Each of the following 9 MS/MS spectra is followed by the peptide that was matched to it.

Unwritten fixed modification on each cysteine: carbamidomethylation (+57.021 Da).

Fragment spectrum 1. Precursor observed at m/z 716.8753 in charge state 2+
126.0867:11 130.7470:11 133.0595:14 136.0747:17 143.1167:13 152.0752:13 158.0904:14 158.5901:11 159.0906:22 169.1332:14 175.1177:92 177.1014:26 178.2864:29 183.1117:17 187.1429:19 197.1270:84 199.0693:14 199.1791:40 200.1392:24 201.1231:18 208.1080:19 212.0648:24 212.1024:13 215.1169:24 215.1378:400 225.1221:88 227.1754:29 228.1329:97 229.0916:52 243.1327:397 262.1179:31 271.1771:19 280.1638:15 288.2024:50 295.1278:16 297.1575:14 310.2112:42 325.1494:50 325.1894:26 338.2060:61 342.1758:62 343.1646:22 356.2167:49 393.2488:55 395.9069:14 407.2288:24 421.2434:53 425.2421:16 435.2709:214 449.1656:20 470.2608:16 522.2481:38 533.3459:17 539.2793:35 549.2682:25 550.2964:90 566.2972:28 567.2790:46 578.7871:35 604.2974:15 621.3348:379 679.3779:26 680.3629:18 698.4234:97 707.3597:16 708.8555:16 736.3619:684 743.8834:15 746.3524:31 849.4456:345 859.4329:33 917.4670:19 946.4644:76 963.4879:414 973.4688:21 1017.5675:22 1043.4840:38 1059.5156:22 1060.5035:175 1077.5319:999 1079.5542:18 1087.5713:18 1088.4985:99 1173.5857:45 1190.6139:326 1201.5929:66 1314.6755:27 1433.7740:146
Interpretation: ELINNLDADFLR - 99%
Formula: C63H101N17O21
Precursor error: +0.2 ppm
Order taken from the database: E1-L2
Peak labels: y1-17 158.0904, y1 175.1177, internal LI-28 199.1791, internal IN-28 200.1392, a2 215.1378, b2-18 225.1221, internal LI 227.1754, internal IN 228.1329, internal NN 229.0916, b2 243.1327, y2-17 271.1771, y2 288.2024, b3-18 338.2060, internal INN 342.1758, b3 356.2167, y3 435.2709, internal DADF 449.1656, b4 470.2608, y4 550.2964, b5-18 566.2972, b5-17 567.2790, y5 621.3348, b6-18 679.3779, b6-17 680.3629, y6 736.3619, y7 849.4456, y8-17 946.4644, y8 963.4879, y9-18 1059.5156, y9-17 1060.5035, y9 1077.5319, y10-17 1173.5857, y10 1190.6139

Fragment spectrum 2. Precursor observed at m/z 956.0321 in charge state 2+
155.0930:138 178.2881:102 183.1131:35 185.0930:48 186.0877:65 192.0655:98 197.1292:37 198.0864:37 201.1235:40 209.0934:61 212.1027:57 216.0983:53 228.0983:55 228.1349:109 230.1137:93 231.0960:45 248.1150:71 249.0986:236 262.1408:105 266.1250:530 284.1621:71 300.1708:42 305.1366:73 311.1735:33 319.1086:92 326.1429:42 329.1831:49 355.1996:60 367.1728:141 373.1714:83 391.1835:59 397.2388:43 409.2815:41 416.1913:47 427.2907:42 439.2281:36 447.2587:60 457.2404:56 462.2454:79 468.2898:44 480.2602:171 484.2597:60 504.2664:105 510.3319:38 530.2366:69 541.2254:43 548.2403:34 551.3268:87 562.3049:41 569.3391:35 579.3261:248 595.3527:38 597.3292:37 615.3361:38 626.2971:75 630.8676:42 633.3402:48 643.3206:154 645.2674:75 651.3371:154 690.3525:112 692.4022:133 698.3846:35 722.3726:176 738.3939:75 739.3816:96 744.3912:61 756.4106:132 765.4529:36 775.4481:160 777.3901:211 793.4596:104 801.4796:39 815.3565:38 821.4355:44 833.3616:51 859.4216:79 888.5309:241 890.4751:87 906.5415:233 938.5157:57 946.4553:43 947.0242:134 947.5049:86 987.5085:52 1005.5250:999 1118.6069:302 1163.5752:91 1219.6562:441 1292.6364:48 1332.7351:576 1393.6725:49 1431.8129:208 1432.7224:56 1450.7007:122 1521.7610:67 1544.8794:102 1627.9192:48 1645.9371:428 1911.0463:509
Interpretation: HQTLVLTLPSVAFLEDK - 99%
Formula: C88H143N21O26
Precursor error: -0.9 ppm
Order taken from the database: H1-Q2, P9-S10, D16-K17
Peak labels: internal PS 185.0930, internal QT-18 212.1027, internal QT 230.1137, b2-18 248.1150, b2-17 249.0986, y2 262.1408, b2 266.1250, internal PSV 284.1621, internal PSVA 355.1996, b3 367.1728, y3-18 373.1714, y3 391.1835, internal TLVL 427.2907, b4-18 462.2454, b4 480.2602, y4 504.2664, a5 551.3268, b5-17 562.3049, b5 579.3261, b11^2+ 595.3527, b12^2+ 630.8676, y5 651.3371, b6 692.4022, y6 722.3726, b7-18 775.4481, b7 793.4596, y7 821.4355, b8-18 888.5309, y8-18 890.4751, b8 906.5415, precursor-18^2+ 947.0242, precursor-17^2+ 947.5049, y9-18 987.5085, y9 1005.5250, y10 1118.6069, y11 1219.6562, y12 1332.7351, y13 1431.8129, y14 1544.8794, y15-18 1627.9192, y15 1645.9371

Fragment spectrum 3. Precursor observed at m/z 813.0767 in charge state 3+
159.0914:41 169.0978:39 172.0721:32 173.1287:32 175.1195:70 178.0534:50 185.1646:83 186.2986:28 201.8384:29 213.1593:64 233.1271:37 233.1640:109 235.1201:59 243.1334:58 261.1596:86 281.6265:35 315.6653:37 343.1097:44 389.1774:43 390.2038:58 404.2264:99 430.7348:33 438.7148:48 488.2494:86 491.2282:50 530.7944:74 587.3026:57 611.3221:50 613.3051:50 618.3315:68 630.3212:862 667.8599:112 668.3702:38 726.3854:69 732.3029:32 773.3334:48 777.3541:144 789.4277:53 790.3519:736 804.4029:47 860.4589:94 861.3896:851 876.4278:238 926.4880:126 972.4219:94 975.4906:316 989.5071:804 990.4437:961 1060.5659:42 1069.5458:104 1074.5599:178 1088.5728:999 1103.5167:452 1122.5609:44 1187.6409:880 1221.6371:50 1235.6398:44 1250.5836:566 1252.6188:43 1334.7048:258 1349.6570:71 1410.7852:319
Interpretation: IVPHPSSAAEVVFLEACPETQR - 99%
Formula: C107H169N29O34S
Precursor error: -1.0 ppm
Order taken from the database: I1-V2, P3-A8, L14-E15, P18-E19, T20-Q21
Peak labels: y1 175.1195, a2 185.1646, b2 213.1593, internal FL-28 233.1640, internal PH 235.1201, internal LE 243.1334, internal FL 261.1596, y5^2+ 315.6653, internal FLE 390.2038, y3 404.2264, b9^2+ 430.7348, y5 630.3212, b13^2+ 667.8599, y6-17 773.3334, b8 789.4277, y6 790.3519, b9 860.4589, y7 861.3896, y8-18 972.4219, b10 989.5071, b11 1088.5728, y9 1103.5167, b12 1187.6409, y10 1250.5836, b13 1334.7048, y11 1349.6570

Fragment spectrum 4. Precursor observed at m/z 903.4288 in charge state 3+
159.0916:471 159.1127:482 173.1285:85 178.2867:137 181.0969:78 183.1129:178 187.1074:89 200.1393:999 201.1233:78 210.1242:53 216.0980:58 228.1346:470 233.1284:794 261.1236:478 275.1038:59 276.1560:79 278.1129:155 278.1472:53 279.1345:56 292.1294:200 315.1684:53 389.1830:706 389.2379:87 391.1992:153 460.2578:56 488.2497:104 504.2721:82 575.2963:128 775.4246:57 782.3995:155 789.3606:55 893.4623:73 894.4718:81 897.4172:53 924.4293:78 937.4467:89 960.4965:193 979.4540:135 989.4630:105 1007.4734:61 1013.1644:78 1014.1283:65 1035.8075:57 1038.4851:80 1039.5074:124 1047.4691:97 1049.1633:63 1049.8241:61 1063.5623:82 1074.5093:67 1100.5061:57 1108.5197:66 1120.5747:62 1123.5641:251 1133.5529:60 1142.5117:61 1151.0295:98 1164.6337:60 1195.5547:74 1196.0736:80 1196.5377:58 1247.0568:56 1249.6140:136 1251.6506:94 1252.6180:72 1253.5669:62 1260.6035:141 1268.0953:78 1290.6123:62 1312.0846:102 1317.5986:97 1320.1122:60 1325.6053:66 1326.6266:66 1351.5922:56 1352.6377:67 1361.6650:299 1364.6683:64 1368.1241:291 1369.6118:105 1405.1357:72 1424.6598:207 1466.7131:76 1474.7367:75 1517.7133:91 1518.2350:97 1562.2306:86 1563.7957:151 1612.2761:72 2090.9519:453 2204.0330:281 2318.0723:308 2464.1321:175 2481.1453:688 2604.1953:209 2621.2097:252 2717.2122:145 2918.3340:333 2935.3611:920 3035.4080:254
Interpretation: NIYNLNEDEELTHYGQSLADIEK - 99%
Formula: C117H178N30O44
Precursor error: +1.2 ppm
Order taken from the database: N1-I2, N6-E7, D8-E10, G15-Q16, S17-L18, E22-K23
Peak labels: a2 200.1393, b2-18 210.1242, b2 228.1346, y2 276.1560, y3 389.2379, b3 391.1992, y4 504.2721, y5 575.2963, y7 775.4246, precursor-18^3+ 897.4172, y16^2+ 924.4293, y9 960.4965, y10 1123.5641, y20-17^2+ 1151.0295, y11 1260.6035, y12 1361.6650, y13 1474.7367, y18 2090.9519, y19 2204.0330, y20 2318.0723, y21-17 2464.1321, y21 2481.1453

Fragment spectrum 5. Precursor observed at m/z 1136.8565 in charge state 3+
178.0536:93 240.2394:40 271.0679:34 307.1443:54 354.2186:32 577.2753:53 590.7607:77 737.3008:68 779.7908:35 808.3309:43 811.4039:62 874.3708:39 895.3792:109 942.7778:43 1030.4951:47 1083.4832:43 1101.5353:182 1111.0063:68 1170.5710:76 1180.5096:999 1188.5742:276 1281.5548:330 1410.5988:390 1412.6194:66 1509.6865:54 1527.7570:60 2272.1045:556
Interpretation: LKVDEETSQASPLEGGGSNVETPSTSACGNVCK - 90%
Formula: C137H226N40O57S2
Precursor error: +0.6 ppm
Order taken from the database: L1-E5, E6-Q9, P12-E14, G15-N19, P23-T25, G29-V31, C32-K33
Peak labels: y2 307.1443, y5 577.2753, y11^2+ 590.7607, y6 737.3008, y7 808.3309, y8 895.3792, b9 1030.4951, b10 1101.5353, y22^2+ 1111.0063, b11-18 1170.5710, y11 1180.5096, b11 1188.5742, y12 1281.5548, y13 1410.5988, y28^2+ 1412.6194, y14 1509.6865, b14 1527.7570

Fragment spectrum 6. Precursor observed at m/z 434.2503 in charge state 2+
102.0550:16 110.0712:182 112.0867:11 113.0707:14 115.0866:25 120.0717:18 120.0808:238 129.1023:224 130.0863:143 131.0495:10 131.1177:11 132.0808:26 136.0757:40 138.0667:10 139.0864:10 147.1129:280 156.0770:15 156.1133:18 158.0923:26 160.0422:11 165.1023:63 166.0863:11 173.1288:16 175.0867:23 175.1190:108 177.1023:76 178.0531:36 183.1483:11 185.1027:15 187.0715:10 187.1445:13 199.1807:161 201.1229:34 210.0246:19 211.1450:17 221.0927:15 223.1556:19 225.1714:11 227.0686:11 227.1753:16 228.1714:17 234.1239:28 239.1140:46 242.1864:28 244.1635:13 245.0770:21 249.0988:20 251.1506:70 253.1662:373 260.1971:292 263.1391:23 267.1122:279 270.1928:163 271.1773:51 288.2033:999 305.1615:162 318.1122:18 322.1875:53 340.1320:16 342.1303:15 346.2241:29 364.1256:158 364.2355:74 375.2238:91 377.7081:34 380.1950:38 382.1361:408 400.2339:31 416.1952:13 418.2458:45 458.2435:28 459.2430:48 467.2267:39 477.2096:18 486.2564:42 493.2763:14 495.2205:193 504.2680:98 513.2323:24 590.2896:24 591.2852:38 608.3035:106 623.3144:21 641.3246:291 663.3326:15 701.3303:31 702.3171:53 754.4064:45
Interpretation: HLIEDLK - 98%
Formula: C39H66N10O12
Precursor error: -0.1 ppm
Order taken from the database: H1-L2
Peak labels: imm. E 102.0550, imm. H 110.0712, y1-18 129.1023, y1-17 130.0863, y1 147.1129, a2 223.1556, y2-18 242.1864, b2 251.1506, y2 260.1971, b3-18 346.2241, b3 364.2355, y3 375.2238, y4-18 486.2564, b4 493.2763, y4 504.2680, b5-18 590.2896, b5 608.3035

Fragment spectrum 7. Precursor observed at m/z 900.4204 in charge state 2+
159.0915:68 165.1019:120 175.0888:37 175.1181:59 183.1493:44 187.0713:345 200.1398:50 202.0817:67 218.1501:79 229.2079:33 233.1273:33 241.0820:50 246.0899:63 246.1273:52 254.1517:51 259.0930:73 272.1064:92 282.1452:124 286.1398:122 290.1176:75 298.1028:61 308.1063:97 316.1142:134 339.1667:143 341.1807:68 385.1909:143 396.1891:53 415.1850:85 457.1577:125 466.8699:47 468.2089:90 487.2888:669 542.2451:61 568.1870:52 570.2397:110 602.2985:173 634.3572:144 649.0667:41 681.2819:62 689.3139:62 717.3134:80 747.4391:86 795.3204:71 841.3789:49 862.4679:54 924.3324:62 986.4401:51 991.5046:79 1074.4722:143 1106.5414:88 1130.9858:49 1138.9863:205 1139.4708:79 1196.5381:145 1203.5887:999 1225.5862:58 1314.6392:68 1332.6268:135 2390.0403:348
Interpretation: [Gln->pyro-Glu]-QAVGEEPDEDLFPTAAK - 99%
Formula: C79H118N18O30
Precursor error: +0.1 ppm
Order taken from the database: Q1-V3, P13-A15, A16-K17
Peak labels: internal GE 187.0713, y2-18 200.1398, y2 218.1501, internal EE-18 241.0820, a3 254.1517, internal EE 259.0930, b3 282.1452, internal VGE 286.1398, internal GEE-18 298.1028, internal GEE 316.1142, b4 339.1667, internal PTAA 341.1807, internal VGEE 415.1850, internal PDED 457.1577, b5 468.2089, y5 487.2888, internal PDEDL 570.2397, y11^2+ 602.2985, y6 634.3572, internal PDEDLF 717.3134, y7 747.4391, y8 862.4679, y9 991.5046, y10 1106.5414, y11 1203.5887, y12 1332.6268

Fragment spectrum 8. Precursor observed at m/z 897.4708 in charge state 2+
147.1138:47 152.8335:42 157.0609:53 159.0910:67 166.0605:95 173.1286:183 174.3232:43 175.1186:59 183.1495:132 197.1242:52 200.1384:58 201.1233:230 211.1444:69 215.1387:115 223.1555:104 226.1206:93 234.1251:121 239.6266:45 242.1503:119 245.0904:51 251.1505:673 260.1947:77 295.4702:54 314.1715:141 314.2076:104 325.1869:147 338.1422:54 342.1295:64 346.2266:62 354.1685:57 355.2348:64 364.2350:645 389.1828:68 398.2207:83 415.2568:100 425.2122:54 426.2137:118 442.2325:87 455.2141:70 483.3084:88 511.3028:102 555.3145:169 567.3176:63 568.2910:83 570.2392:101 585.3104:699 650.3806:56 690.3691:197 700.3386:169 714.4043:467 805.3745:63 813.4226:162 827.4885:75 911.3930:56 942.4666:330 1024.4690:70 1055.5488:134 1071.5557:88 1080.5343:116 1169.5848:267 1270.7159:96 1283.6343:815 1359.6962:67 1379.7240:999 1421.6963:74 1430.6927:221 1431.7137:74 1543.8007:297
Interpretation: LHLFPDEDIPEDILK - 99%
Formula: C83H128N18O26
Precursor error: +1.3 ppm
Order taken from the database: L1-H2, P5-D6, E7-D8, P10-I13
Peak labels: y1 147.1138, a2 223.1555, b2 251.1505, y2 260.1947, internal PDE 342.1295, b3-18 346.2266, b3 364.2350, internal HLF 398.2207, internal EDIP 455.2141, a4 483.3084, b4 511.3028, internal PDEDI 570.2392, y6 714.4043, y7 827.4885, y9 1071.5557, b9 1080.5343, y11 1283.6343, y12 1430.6927, y13 1543.8007

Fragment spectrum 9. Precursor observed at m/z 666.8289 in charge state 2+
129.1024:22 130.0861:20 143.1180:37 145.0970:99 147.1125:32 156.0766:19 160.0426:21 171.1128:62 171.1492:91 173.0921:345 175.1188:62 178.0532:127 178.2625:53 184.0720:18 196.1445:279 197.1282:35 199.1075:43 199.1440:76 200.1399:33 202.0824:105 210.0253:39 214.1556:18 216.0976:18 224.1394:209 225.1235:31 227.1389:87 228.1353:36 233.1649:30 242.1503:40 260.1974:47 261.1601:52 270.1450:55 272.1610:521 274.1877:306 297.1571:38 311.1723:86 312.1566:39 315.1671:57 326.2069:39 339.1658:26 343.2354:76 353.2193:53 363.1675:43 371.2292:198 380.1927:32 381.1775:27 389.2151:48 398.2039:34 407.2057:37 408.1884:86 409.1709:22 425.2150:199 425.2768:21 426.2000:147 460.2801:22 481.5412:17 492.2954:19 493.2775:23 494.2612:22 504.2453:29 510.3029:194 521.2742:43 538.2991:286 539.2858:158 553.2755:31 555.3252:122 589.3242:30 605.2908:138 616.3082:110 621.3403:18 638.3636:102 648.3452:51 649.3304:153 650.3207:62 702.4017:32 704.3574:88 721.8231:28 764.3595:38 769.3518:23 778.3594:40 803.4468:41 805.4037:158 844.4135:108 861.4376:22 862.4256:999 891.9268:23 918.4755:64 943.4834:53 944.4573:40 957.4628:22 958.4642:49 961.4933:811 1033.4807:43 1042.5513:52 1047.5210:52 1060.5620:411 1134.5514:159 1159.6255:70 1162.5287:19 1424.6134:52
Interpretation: TPSEDTIEAELK - 90%
Formula: C56H93N13O24
Precursor error: -1.8 ppm
Order taken from the database: A9-E10
Peak labels: y1-18 129.1024, y1-17 130.0861, y1 147.1125, a2 171.1128, b2 199.1075, y2 260.1974, y3-18 371.2292, y4 460.2801, y5 589.3242, y11^2+ 616.3082, y6 702.4017, y7 803.4468, y8 918.4755, y9 1047.5210, y10 1134.5514

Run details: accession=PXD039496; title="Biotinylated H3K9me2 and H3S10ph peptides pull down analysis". Sample from Mus musculus. Mouse spermatogonial stem cells were differentiated in vitro for 48 h by co-culture with testicular somatic cells, and lysates were used for pull-down with biotinylated histone H3 peptides. Unmodified H3, H3K9me2 and H3S10ph peptide baits (three replicates each) were compared to identify modification-specific binding proteins. Proteins were cut into peptides with trypsin. The data come from Orbitrap Fusion Lumos. Multiply charged fragments may be listed at their singly charged m/z, since the data were charge-deconvoluted.